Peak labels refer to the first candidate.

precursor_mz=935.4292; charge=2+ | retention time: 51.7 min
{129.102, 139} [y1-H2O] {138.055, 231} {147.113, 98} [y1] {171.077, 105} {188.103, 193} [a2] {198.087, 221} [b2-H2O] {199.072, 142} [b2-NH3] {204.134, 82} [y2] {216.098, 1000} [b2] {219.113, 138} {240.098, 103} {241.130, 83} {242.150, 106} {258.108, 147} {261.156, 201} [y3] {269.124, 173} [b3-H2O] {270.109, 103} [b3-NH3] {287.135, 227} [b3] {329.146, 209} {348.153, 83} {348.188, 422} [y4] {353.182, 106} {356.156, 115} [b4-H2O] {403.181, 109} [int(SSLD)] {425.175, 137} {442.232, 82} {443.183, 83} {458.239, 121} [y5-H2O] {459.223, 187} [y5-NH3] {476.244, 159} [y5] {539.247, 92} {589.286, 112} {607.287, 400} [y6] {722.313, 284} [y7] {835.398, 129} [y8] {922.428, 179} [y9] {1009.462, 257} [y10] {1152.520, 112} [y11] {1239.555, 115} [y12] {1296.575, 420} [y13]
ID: NTASSLGSE(+14.02)SSLDMQSGGK
Confidence: probable
Also possible: none
Calculated monoisotopic mass: 1868.8422 Da; Backbone bonds with an ion: 15 of 18; Source protein: Uncharacterized protein TP-0789 domain-containing protein (TDE_0468, Q73QH5); Location: 34-52; Organism: Treponema denticola; Neutral mass: 1868.844 Da; Order not shown by the fragments: N1-T2, S4-L6

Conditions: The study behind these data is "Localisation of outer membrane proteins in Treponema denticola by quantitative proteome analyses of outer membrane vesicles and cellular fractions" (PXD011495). Derived from Treponema denticola ATCC 35405. Conditions of this sample: strain: ATCC 35405. Digestion enzyme: trypsin. Data were collected on Q Exactive.